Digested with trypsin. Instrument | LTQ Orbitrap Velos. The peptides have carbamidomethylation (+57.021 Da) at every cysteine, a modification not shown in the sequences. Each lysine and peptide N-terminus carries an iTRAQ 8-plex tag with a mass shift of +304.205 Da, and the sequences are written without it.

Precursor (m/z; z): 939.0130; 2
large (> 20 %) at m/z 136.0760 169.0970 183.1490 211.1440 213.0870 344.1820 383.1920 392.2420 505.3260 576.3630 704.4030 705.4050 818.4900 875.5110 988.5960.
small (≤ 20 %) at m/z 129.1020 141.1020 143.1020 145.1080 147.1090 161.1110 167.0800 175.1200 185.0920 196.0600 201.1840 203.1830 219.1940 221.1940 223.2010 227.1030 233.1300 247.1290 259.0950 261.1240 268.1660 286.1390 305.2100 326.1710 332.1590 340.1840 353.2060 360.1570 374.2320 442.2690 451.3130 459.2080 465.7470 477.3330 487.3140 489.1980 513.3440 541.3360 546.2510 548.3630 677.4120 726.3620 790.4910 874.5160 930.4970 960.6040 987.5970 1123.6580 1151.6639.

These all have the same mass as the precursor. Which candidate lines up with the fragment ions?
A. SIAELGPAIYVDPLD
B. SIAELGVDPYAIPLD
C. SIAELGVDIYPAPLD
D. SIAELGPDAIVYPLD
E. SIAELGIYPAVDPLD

Which one? E, SIAELGIYPAVDPLD. Totals of matched b and y ions: 9 for A, 8 for B, 8 for C, 8 for D and 12 for E.

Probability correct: 99%
Peak assignments:
136.0760: imm(Y)
141.1020: internal PA-CO
169.0970: internal PA
183.1490: internal PL-CO
185.0920: internal DP-CO
211.1440: internal PL
213.0870: internal DP
233.1300: internal YP-CO
247.1290: y(2)
261.1240: internal YP
268.1660: internal PAV
286.1390: internal AVD
305.2100: tag ion
326.1710: y(3)-H2O
332.1590: internal YPA
344.1820: y(3)
383.1920: internal PAVD
392.2420: b(1)
459.2080: y(4)
477.3330: a(2)
487.3140: b(2)-H2O
505.3260: b(2)
548.3630: a(3)
576.3630: b(3)
677.4120: a(4)
705.4050: b(4)
726.3620: y(7)
790.4910: a(5)
818.4900: b(5)
875.5110: b(6)
930.4970: prec-NH3(2+)
960.6040: a(7)
988.5960: b(7)
1123.6580: a(8)
1151.6639: b(8)